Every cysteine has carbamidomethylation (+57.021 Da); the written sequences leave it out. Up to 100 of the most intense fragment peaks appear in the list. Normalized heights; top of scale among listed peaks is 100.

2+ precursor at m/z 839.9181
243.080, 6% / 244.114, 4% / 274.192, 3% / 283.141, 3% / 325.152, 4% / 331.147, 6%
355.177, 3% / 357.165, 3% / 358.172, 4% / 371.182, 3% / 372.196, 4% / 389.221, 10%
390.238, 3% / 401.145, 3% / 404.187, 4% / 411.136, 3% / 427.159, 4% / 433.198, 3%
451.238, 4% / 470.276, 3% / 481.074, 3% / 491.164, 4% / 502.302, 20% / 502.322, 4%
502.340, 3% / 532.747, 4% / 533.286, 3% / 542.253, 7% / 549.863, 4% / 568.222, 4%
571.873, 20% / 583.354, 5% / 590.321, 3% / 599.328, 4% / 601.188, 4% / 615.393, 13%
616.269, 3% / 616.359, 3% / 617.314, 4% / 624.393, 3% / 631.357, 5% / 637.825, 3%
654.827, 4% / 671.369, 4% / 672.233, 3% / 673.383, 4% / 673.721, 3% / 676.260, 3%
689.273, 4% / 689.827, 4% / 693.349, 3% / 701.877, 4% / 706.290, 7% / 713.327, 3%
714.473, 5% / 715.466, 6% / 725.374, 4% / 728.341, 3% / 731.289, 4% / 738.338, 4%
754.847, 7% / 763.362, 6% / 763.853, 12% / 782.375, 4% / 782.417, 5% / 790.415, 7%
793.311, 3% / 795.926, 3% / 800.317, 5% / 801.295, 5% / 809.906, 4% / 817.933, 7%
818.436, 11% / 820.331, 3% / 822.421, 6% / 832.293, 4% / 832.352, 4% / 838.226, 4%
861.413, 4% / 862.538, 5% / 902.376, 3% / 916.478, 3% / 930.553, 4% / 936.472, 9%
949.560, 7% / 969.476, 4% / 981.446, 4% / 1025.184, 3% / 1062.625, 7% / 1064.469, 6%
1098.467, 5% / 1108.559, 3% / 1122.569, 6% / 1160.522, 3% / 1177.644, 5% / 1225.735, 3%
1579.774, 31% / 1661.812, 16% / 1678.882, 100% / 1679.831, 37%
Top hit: VCAGNDNSFVILNQK, secure, 99%
Theoretical neutral mass: 1677.8145 Da | Cleavages seen: 9 of 14 | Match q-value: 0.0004 | Residues the ladder does not order: C2-A3, G4-N5, S8-F9, N13-K15
Peak labels: 1579.77: y14, 502.30: y4, 615.39: y5, 389.22: y3, 1062.63: y9, 1064.47: b10, 331.15: b3, 801.30: b8-NH3, 1177.64: y10, 800.32: b8-H2O, 714.47: y6, 930.55: y8-H2O, 372.20: y3-NH3, 731.29: b7, 1160.52: b11-NH3, 637.83: y11-NH3²⁺

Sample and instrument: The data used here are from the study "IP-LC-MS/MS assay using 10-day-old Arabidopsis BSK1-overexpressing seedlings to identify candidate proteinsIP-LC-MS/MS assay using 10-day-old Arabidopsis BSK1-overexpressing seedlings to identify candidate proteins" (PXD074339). The sample was prepared from Arabidopsis thaliana. Recorded for this sample: material: seedlings; time: 10 days; extract: anti-GFP immunoprecipitation. Cleaved with trypsin. These are CID spectra acquired on timsTOF Pro.